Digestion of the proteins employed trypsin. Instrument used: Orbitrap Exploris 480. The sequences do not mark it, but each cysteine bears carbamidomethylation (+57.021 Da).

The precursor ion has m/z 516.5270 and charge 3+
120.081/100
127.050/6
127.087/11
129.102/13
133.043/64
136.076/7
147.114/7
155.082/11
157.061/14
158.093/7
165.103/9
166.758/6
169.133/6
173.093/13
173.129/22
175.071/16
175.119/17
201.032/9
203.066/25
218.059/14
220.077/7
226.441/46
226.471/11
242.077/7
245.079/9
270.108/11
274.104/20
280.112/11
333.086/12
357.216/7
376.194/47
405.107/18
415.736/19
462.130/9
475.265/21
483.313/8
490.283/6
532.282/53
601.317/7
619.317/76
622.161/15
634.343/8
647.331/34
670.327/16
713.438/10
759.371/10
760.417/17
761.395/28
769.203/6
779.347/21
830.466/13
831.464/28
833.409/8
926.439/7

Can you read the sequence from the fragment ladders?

The neutral mass calculated from the precursor m/z 516.5270 and charge 3+ is 1546.559 Da.

y series | from C-terminus | start H2O + H+ (19.018):
y1 175.119: +156.101 = R
y3 376.194: +201.075 = a gap that fits N + S (order open)
y4 475.265: +99.071 = V
y5 532.282: +57.017 = G
y6 619.317: +87.035 = S
y7 779.347: +160.030 = C(+57.02)
Gap between the last y ion and the whole peptide (MH+): 768.22 = a stretch that the mass alone does not identify

The b-ion series, read from the N-terminus, with a start of 1.007 (one proton):
b2 218.059: +217.052 = a gap that fits C(+57.02) + G (order open)
b3 333.086: +115.027 = D
b4 462.130: +129.044 = E
b5 622.161: +160.031 = C(+57.02)

Between the cleavages of b 622.161 and y 779.347, by the precursor mass: 147.07 = F

That gives (217.052 Da)DECFCSGV(201.075 Da)R; these steps do not settle the rest.

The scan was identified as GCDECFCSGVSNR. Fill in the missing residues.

- GC[Carbamidomethyl]: calculated 217.052, observed 217.052
- SN: calculated 201.075, observed 201.075
The peptide's calculated mass is 1546.560 Da.

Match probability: 0.99
Fragment ions:
120.08,immonium F
133.04,immonium C(cam)
158.09,y1-17
175.12,y1
218.06,b2
333.09,b3
376.19,y3
405.11,int. CDE
462.13,b4
475.27,y4
532.28,y5
619.32,y6
622.16,b5
779.35,y7